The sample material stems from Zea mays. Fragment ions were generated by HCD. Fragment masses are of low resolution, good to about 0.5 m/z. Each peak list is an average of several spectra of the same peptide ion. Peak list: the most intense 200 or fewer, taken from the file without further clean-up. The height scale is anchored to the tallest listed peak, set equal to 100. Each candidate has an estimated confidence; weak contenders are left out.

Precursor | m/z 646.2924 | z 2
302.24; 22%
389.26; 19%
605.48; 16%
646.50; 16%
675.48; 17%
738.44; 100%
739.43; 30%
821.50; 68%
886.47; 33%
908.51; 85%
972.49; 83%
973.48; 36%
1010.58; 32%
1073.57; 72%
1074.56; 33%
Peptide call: FATSFDM(+15.99)PGFR - 90%
Calculated monoisotopic mass: 1290.5703 Da; Intensity explained: 62%; Order taken from the database: F1-A2, S4-F5, D6-R11
Annotation: y6 738.44 | y8 972.49 | y9 1073.57 | y8 M+1 973.48 | y9 M+1 1074.56 | y6 M+1 739.43 | b3-H2O 302.24 | b4-H2O 389.26 | y5-H2O 605.48